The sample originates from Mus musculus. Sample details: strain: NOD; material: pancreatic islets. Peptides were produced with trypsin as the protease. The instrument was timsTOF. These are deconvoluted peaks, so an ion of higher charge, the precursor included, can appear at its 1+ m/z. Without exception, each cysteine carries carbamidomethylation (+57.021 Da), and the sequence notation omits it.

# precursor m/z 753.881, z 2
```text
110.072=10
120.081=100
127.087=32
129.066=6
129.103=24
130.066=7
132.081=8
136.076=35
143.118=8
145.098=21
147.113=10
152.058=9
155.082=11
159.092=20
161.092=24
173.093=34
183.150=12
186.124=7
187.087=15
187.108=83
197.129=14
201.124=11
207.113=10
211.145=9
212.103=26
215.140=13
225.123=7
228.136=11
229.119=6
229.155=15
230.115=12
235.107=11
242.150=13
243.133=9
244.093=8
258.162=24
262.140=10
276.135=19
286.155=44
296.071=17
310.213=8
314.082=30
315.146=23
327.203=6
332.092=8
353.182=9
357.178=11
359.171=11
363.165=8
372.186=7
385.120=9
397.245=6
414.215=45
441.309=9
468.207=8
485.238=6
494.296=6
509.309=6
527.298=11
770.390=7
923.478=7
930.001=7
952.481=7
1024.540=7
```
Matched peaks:
161.09: y2
262.14: y3
286.16: b2
414.22: b3
527.30: b4
770.39: b6
372.19: y4-H2O
258.16: a2
357.18: internal-LQD
363.17: internal-SFQ
485.24: internal-QLQD
120.08: imm F
159.09: imm W
Best candidate: VWQLQDLSFQTAA
How sure: 99%
Mods: none | Elemental formula: C69H103N17O21 | Explained intensity: 31% | Protein: UDP-glucose:glycoprotein glucosyltransferase 1 (Uggt1, Q6P5E4) | Taxon: Mus musculus | Peptide ends: one end was not made by the enzyme | Order not shown by the fragments: V1-W2, Q5-D6, L7-Q10